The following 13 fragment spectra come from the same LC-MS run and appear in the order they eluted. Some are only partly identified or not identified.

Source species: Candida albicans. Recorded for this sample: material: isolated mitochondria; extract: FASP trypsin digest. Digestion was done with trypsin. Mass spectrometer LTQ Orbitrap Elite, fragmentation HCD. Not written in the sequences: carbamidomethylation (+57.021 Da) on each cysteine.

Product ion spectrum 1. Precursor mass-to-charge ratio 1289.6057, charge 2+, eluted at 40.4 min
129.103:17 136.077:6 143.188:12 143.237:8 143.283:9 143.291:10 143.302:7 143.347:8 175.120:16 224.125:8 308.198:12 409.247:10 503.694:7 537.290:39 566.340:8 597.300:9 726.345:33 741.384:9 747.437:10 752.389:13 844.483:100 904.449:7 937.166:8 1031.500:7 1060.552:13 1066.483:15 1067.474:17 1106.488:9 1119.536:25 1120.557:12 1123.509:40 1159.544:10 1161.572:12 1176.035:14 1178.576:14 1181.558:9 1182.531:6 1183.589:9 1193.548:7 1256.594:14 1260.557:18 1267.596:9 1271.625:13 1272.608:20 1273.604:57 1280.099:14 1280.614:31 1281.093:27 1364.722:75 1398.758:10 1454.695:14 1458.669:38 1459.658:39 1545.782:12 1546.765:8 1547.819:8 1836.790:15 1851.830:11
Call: VKAEQGQYSQPTHGPAGDESSFTR as its M+1 isotope
Estimated confidence: 0.90
Close rivals: none found
PTMs: none
Theoretical neutral mass: 2576.1892 Da
Bonds covered: 9 of 23
Source protein: Protein SUR7 (SUR7, Q5A4M8)
Order not shown by the fragments: V1-Q7, S9-Q10, P11-T12, P15-D18, S20-T23
Identified fragments: 136.077: immonium Y | 175.120: y1 | 597.300: y5 | 726.345: y6 | 741.384: b7 | 904.449: b8 | 1066.483: y10 | 1106.488: y11-17 | 1119.536: b10 | 1123.509: y11 | 1193.548: b23-17^2 | 1260.557: y12 | 1280.099: p-18^2 | 1280.614: p-17^2 | 1454.695: b13 | 1458.669: y14 | 1836.790: y17 | 1851.830: b18

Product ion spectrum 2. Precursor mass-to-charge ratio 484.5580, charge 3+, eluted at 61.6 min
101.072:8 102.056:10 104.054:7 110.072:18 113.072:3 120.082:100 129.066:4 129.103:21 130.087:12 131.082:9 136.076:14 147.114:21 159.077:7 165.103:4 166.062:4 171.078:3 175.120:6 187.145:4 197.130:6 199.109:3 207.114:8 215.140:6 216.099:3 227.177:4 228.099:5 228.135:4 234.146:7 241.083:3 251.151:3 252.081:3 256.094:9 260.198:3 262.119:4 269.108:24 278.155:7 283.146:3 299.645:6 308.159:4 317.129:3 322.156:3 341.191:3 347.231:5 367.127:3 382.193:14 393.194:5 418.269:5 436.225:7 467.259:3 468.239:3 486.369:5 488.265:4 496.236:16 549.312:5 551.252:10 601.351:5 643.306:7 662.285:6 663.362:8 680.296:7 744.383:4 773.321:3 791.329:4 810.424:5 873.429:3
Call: MHLNFQEN[Deamidated]GTMK as its M+1 isotope
Estimated confidence: 0.90
Close rivals: none found
PTMs: deamidation on N8
Theoretical neutral mass: 1449.6381 Da
Bonds covered: 9 of 11
Source protein: Acetyl-CoA hydrolase (ACH1, P83773)
Order not shown by the fragments: M1-H2, G9-T10
Identified fragments: 101.072: immonium Q | 102.056: immonium E | 104.054: immonium M | 110.072: immonium H | 120.082: immonium F | 129.103: y1-18 | 130.087: y1-17 | 131.082: int(GT-28) | 147.114: y1 | 159.077: int(GT) | 228.135: int(LN) | 251.151: int(HL) | 262.119: int(NF) | 269.108: b2 | 278.155: y2 | 322.156: b5^2 | 382.193: b3 | 436.225: y4 | 468.239: a4 | 496.236: b4 | 551.252: y5 | 643.306: b5 | 662.285: y6-18 | 680.296: y6 | 791.329: y7-17

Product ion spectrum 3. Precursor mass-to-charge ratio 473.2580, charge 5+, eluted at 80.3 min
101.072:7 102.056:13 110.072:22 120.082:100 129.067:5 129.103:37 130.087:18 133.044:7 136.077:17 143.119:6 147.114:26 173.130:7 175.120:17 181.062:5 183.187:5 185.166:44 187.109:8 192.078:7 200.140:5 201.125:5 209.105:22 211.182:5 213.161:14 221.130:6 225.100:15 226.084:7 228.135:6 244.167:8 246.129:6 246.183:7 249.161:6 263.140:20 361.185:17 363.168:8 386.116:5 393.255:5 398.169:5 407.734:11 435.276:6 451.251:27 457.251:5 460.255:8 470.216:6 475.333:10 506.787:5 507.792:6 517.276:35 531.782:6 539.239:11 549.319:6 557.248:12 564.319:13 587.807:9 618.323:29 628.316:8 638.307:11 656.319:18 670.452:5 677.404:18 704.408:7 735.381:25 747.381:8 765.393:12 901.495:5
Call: LVAHNYKDVLEQTDKDVFVK as its M+1 isotope
Estimated confidence: 0.45
Close rivals: something unlisted [0.55]
Identified fragments: 101.072: immonium Q | 102.056: immonium E | 110.072: immonium H | 120.082: immonium F | 129.103: y1-18 | 130.087: y1-17 | 136.077: immonium Y | 147.114: y1 | 185.166: a2 | 213.161: b2 | 246.183: y2 | 393.255: y3 | 531.782: y9-17^2 | 747.381: b13-18^2

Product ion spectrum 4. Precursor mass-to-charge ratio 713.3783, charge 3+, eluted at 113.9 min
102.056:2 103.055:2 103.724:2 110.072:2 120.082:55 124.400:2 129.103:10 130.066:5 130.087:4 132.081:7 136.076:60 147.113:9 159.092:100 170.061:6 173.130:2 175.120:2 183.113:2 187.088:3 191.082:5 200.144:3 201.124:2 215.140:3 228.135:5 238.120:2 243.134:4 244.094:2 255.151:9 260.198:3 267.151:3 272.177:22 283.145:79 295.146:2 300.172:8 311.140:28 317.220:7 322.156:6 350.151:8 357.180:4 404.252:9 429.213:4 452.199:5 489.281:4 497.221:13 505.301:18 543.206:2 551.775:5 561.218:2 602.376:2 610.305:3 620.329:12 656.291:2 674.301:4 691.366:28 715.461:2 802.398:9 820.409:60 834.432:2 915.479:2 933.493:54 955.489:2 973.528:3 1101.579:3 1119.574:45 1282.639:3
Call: no reliable match

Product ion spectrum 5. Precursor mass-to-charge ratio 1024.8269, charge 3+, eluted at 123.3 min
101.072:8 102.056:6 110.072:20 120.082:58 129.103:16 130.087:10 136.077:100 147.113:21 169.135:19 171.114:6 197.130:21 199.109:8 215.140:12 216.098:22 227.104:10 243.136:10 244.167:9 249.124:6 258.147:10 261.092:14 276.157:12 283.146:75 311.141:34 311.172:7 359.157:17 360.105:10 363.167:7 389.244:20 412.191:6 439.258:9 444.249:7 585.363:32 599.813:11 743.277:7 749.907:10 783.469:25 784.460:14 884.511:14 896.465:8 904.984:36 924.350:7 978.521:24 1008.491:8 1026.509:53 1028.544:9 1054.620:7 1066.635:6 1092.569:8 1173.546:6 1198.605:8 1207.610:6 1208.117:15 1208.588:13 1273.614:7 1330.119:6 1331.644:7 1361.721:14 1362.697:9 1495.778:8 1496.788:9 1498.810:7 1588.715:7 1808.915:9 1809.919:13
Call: YFTNMDDEVFPVNHGSYGLTPTPVLEK as its M+2 isotope
Estimated confidence: 0.90
Close rivals: YFTN[Deamidated]MDDEVFPVNHGSYGLTPTPVLEK as its M+1 isotope [0.10]
Deamidation and a 13C precursor both add about 1 Da.
PTMs: none
Theoretical neutral mass: 3069.4430 Da
Bonds covered: 15 of 26
Source protein: Aminotransferase class V domain-containing protein (CAALFM_C102970WA, A0A1D8PCX5)
Order not shown by the fragments: Y1-F2, N4-M5, E8-V9, P11-N13, G15-Y17, G18-L19, P21-T22, P23-V24
Identified fragments for the first candidate: 102.056: immonium E | 110.072: immonium H | 120.082: immonium F | 129.103: y1-18 | 130.087: y1-17 | 136.077: immonium Y | 147.113: y1 | 169.135: int(PV-28) | 171.114: int(GL) | 197.130: int(PV) | 199.109: int(TP) | 215.140: int(LT) | 216.098: int(TN) | 243.136: int(LE) | 249.124: int(FT) | 258.147: y2-18 | 276.157: y2 | 283.146: a2 | 311.141: b2 | 311.172: int(PVN) | 360.105: int(DDE) | 363.167: int(FTN) | 389.244: y3 | 412.191: b3 | 439.258: int(PVLE) | 585.363: y5 | 749.907: y14^2 | 783.469: y7 | 884.511: y8 | 896.465: y17-17^2 | 904.984: y17^2 | 978.521: y18^2 | 1054.620: y10 | 1092.569: y20^2 | 1198.605: y22-18^2 | 1207.610: y22^2 | 1208.117: y22^2 M+1 | 1330.119: y24^2 | 1361.721: y13 | 1498.810: y14

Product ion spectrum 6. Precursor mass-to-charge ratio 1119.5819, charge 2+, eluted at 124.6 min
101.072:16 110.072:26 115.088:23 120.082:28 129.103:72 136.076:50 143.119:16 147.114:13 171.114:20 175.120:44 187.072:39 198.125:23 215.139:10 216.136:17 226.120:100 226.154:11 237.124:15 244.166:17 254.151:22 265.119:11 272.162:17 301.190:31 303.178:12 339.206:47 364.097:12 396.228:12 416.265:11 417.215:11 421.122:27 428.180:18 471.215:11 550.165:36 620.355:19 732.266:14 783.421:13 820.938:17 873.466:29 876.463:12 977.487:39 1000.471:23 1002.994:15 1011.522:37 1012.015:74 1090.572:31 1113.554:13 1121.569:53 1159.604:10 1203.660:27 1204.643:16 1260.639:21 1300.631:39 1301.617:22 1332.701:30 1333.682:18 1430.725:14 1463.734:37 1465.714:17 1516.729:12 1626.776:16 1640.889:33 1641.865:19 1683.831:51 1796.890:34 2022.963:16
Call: SKPQLGYMELLNNEGFLQR as its M+1 isotope
Estimated confidence: 0.98
Close rivals: none found
PTMs: none
Theoretical neutral mass: 2236.1310 Da
Bonds covered: 11 of 18
Source protein: Uncharacterized protein (CAALFM_C205220CA, A0A1D8PHC5)
Order not shown by the fragments: S1-K2, P3-L5, G6-Y7, N12-E14, G15-F16
Identified fragments: 101.072: immonium Q | 120.082: immonium F | 136.076: immonium Y | 175.120: y1 | 198.125: b2-18 | 216.136: b2 | 303.178: y2 | 339.206: int(PQL) | 396.228: int(PQLG) | 416.265: y3 | 620.355: y5 | 977.487: y8 | 1002.994: y17-17^2 | 1011.522: y17^2 | 1012.015: y17^2 M+1 | 1090.572: y9 | 1203.660: y10 | 1332.701: y11 | 1463.734: y12 | 1683.831: y14

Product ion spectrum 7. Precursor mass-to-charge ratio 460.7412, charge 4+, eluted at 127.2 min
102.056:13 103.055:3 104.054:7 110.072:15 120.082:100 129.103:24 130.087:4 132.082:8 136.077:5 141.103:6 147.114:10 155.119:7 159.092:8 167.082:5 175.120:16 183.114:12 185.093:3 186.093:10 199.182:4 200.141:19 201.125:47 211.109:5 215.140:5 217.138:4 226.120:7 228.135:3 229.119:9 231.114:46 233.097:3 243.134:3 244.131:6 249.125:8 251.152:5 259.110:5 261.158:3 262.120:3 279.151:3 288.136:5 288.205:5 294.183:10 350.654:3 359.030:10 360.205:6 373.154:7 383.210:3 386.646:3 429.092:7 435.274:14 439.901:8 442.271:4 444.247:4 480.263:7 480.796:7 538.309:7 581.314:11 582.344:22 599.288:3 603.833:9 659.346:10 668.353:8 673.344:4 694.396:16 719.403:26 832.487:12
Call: EFNIEMDKLHFFLR as its M+1 isotope
Estimated confidence: 0.99
Close rivals: none found
PTMs: none
Theoretical neutral mass: 1837.9185 Da
Bonds covered: 10 of 13
Source protein: Mitochondrial 54S ribosomal protein YmL20 (CAALFM_C503410CA, Q59QT4)
Order not shown by the fragments: E1-I4
Identified fragments: 102.056: a1 | 104.054: immonium M | 110.072: immonium H | 120.082: immonium F | 175.120: y1 | 200.141: int(NI-28) | 215.140: int(IE-28) | 228.135: int(NI) | 243.134: int(IE) | 244.131: int(DK) | 249.125: a2 | 251.152: int(LH) | 259.110: b2-18 | 262.120: int(FN) | 288.205: y2 | 360.205: y5^2 | 373.154: b3-18 | 435.274: y3 | 480.796: y7^2 | 538.309: y8^2 | 582.344: y4 | 603.833: y9^2 | 659.346: y10-18^2 | 668.353: y10^2 | 719.403: y5 | 832.487: y6

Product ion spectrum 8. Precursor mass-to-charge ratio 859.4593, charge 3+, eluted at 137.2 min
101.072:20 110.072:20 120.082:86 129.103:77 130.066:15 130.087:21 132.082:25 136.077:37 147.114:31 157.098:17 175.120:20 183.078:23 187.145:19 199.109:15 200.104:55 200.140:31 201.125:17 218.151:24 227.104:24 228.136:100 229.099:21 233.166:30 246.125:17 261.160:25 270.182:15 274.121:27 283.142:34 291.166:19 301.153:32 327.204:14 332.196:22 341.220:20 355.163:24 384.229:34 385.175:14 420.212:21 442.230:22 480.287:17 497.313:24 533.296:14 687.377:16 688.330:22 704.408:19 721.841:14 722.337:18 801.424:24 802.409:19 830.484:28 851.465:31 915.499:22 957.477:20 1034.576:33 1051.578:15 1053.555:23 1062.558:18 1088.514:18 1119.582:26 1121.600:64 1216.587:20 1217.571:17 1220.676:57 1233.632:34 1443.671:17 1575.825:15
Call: AQTINNTEKPWLQSIFSTAINAK as its M+1 isotope
Estimated confidence: 0.80
Close rivals: something unlisted [0.20]
Identified fragments: 101.072: immonium Q | 120.082: immonium F | 129.103: y1-18 | 130.087: y1-17 | 147.114: y1 | 183.078: b2-17 | 200.104: b2 | 200.140: y2-18 | 201.125: y2-17 | 218.151: y2 | 283.142: b3-18 | 301.153: b3 | 332.196: y3 | 687.377: y7-17 | 851.465: y8 | 1051.578: y10

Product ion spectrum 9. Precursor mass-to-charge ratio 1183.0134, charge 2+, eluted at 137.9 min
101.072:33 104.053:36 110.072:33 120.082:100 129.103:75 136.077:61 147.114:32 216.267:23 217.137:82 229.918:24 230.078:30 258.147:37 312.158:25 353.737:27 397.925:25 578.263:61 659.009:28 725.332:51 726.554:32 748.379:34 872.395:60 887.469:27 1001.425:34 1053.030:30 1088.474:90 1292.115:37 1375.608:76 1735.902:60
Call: MLNDSDNAQSSISEFFGNMEK as its M+1 isotope
Estimated confidence: 0.70
Close rivals: MLNDSDN[Deamidated]AQSSISEFFGNMEK [0.10]; MLN[Deamidated]DSDNAQSSISEFFGNMEK [0.05]; something unlisted [0.15]
Deamidation and a 13C precursor both add about 1 Da.
Source protein: DNA-directed RNA polymerase (RPO41, A0A1D8PCA4)
Identified fragments for the first candidate: 101.072: immonium Q | 104.053: immonium M | 120.082: immonium F | 129.103: y1-18 | 147.114: y1 | 217.137: a2 | 230.078: int(ND) | 258.147: y2-18 | 578.263: y5 | 725.332: y6 | 872.395: y7 | 1001.425: y8 | 1088.474: y9 | 1375.608: y12

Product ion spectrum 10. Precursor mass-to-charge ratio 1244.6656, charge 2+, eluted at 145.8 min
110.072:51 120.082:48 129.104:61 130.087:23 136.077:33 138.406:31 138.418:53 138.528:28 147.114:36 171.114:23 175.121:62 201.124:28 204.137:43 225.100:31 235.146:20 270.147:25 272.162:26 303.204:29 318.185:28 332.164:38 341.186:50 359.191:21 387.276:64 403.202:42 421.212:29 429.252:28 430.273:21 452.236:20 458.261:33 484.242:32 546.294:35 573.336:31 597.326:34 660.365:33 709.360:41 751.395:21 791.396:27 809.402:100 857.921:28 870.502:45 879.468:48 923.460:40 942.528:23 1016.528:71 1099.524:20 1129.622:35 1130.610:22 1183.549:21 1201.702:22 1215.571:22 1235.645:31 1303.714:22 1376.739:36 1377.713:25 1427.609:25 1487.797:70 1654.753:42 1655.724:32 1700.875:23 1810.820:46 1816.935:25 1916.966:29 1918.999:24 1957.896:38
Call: LGSTVLTDNVASSIIHGIYAGDVGK as its M+1 isotope
Estimated confidence: 0.98
Close rivals: none found
PTMs: none
Theoretical neutral mass: 2486.3017 Da
Bonds covered: 14 of 24
Source protein: Protoporphyrinogen oxidase (HEM14, A0A1D8PEF0)
Order not shown by the fragments: L1-G2, S3-T4, T7-D8, N9-V10, A11-I14, G17-I18, A20-D22
Identified fragments: 110.072: immonium H | 129.104: y1-18 | 130.087: y1-17 | 136.077: immonium Y | 147.114: y1 | 171.114: b2 | 204.137: y2 | 303.204: y3 | 341.186: b4-18 | 359.191: b4 | 430.273: a5 | 458.261: b5 | 546.294: y6 | 709.360: y7 | 879.468: y9 | 1016.528: y10 | 1129.622: y11 | 1235.645: p-17^2 | 1487.797: y15 | 1700.875: y17 | 1916.966: y19

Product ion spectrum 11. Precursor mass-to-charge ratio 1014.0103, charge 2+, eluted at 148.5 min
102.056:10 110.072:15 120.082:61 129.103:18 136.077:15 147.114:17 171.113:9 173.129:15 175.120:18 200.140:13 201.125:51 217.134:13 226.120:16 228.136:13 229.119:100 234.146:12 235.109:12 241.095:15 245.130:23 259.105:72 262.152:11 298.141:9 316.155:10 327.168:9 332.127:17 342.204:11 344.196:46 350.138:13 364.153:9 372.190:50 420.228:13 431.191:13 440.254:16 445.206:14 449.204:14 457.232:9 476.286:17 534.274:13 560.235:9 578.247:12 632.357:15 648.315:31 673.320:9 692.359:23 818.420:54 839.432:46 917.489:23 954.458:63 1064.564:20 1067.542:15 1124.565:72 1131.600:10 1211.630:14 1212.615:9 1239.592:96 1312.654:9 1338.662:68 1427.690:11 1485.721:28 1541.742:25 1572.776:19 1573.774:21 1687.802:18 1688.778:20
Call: GSNLINDTFFVGINNWSK as its M+1 isotope
Estimated confidence: 0.99
Close rivals: none found
PTMs: none
Theoretical neutral mass: 2024.9956 Da
Bonds covered: 13 of 17
Source protein: Meiotic sister chromatid recombination protein 1 (CAALFM_CR09140CA, A0A1D8PTW2)
Order not shown by the fragments: G1-N3, D7-T8, G12-I13
Identified fragments: 120.082: immonium F | 129.103: y1-18 | 147.114: y1 | 234.146: y2 | 241.095: b3-18 | 259.105: b3 | 344.196: a4 | 364.153: int(DTF) | 372.190: b4 | 420.228: y3 | 534.274: y4 | 648.315: y5 | 818.420: y7 | 917.489: y8 | 1064.564: y9 | 1211.630: y10 | 1427.690: y12 | 1541.742: y13

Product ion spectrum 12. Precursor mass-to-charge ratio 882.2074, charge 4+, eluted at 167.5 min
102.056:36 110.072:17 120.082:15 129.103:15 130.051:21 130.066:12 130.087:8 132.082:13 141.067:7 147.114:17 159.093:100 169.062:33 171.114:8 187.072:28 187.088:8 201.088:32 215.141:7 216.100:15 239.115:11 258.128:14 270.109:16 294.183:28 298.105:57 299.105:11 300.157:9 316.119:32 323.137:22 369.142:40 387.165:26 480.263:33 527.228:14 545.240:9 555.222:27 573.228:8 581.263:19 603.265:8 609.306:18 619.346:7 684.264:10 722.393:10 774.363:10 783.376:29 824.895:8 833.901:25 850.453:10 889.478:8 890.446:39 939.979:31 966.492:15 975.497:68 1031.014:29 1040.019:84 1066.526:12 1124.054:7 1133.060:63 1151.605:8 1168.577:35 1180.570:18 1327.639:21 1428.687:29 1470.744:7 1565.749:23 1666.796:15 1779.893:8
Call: DHHNVICLGDVVASGANSIVDLVYTQKPVFEK as its M+1 isotope
Estimated confidence: 0.45
Close rivals: something unlisted [0.55]
Identified fragments: 102.056: immonium E | 110.072: immonium H | 120.082: immonium F | 129.103: y1-18 | 130.066: y2-17^2 | 130.087: y1-17 | 147.114: y1 | 480.263: y8-17^2 | 581.263: b10^2 | 603.265: b5 | 619.346: y5

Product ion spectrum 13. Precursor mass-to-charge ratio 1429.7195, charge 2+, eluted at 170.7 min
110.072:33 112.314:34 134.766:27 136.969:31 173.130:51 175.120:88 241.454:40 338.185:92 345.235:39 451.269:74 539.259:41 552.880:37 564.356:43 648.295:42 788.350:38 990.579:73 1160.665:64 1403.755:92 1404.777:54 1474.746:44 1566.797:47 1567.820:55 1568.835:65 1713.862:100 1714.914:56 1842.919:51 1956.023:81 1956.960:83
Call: SLTNENEINQFYN[Deamidated]EGINQLALLYR as its M+1 isotope
Estimated confidence: 0.60
Close rivals: SLTNENEINQFYNEGINQLALLYR as its M+2 isotope [0.25]
Deamidation and a 13C precursor both add about 1 Da.
Source protein: Complex 1 LYR protein domain-containing protein (CAALFM_C405820WA, A0A1D8PMF5)
Identified fragments for the first candidate: 173.130: a2 | 175.120: y1 | 338.185: y2 | 451.269: y3 | 564.356: y4 | 788.350: b7 | 990.579: y8 | 1160.665: y10 | 1404.777: y12 | 1567.820: y13 | 1568.835: y13 M+1 | 1714.914: y14 | 1842.919: y15 | 1956.960: y16